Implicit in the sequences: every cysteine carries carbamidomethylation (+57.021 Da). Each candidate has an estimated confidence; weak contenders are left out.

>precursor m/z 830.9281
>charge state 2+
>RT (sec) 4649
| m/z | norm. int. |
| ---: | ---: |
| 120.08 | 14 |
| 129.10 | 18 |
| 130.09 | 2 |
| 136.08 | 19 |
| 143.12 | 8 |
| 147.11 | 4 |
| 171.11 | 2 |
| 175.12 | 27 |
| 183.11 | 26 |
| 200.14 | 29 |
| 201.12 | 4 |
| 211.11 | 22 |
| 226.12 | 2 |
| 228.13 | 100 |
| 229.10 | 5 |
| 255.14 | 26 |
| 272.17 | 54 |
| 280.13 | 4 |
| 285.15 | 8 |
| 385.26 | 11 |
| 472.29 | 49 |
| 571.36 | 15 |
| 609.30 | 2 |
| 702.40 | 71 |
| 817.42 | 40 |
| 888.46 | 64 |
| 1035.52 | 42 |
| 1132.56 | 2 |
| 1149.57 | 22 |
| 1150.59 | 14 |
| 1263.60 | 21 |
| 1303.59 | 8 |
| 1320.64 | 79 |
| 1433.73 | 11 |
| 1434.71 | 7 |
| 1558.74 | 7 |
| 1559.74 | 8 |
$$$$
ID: LNIGNNFADMVSLPR
Est. probability: 0.99
Modified residues: none
Molecular formula: C72H117N21O22S
Calculated mass: 1659.8403 Da
Bonds covered: 12 of 14
Stretches of unproven order: L1-N2, G4-N5
Identified fragments:
| m/z | ion |
|---|---|
| 228.13 | b2 |
| 1320.64 | y12 |
| 702.40 | y6 |
| 888.46 | y8 |
| 272.17 | y2 |
| 472.29 | y4 |
| 1035.52 | y9 |
| 817.42 | y7 |
| 200.14 | a2 |
| 175.12 | y1 |
| 183.11 | internal-SL-H2O |
| 255.14 | y2-NH3 |
| 211.11 | b2-NH3 |
| 1149.57 | y10 |
| 571.36 | y5 |
| 120.08 | imm(F) |
| 1433.73 | y13 |
| 385.26 | y3 |
| 143.12 | internal-IG-CO |
| 285.15 | internal-NIG |
| 201.12 | internal-SL |
| 171.11 | internal-IG |
| 609.30 | b6-NH3 |

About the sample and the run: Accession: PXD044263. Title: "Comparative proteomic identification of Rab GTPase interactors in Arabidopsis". The sample was taken from Arabidopsis thaliana. Digestion: trypsin. Acquisition was done on Q Exactive.